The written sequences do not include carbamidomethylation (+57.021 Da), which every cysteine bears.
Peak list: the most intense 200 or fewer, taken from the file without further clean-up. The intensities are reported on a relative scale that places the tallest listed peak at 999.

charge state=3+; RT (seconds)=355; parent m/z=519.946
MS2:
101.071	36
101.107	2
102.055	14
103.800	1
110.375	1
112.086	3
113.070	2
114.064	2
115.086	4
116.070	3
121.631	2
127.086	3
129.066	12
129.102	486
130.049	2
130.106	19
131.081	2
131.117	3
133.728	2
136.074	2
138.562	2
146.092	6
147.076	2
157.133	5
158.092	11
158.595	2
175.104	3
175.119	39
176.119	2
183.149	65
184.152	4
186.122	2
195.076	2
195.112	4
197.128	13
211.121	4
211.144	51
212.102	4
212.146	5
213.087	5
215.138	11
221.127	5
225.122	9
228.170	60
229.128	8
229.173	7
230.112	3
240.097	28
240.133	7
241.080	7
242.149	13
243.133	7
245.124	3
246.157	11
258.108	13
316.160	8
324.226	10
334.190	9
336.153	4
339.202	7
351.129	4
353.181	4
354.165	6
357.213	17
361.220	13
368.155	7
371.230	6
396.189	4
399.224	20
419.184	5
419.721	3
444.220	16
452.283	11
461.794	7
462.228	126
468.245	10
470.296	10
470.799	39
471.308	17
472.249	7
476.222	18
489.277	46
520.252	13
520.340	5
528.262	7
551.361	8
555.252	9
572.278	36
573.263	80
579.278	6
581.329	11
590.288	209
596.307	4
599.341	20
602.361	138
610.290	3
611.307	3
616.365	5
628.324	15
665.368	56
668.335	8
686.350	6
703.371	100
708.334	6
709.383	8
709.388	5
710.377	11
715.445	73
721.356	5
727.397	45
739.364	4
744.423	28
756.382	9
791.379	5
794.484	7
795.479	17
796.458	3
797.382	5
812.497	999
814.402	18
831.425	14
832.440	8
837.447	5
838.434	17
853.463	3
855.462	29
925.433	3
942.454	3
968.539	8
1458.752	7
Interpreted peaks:
175.12	y1 +R
246.16	y2 +A
462.23	y4 +ES
590.29	y5 +Q
703.37	y6 +L
831.43	y7 +Q
1458.75	y12
228.17	b2 +VK
357.21	b3 +E
470.30	b4 +L
599.34	b5 +E
727.40	b6 +Q
855.46	b7 +Q
968.54	b8 +L
158.09	y1-NH3
229.13	y2-NH3
316.16	y3-NH3
444.22	y4-H2O
572.28	y5-H2O
573.26	y5-NH3
686.35	y6-NH3
814.40	y7-NH3
942.45	y8-NH3
721.36	y12-NH3++
211.14	b2-NH3
339.20	b3-H2O
452.28	b4-H2O
581.33	b5-H2O
709.39	b6-H2O
710.38	b6-NH3
837.45	b7-H2O
838.43	b7-NH3
419.72	b7-NH3++
371.23	int(KEL)
101.07	immonium Q
101.11	immonium K
102.06	immonium E
112.09	immonium R-NH3
212.15	b2-NH3 iso1
229.17	b2 iso1
Interpretation: VKELEQQLQESAR
Chance of being right: 98%
Intensity explained: 30%
Bonds covered: 11 of 12
Residues the ladder does not order: E10-S11

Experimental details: The enzyme used for digestion was trypsin. Mass spectrometer used: Orbitrap Fusion Lumos.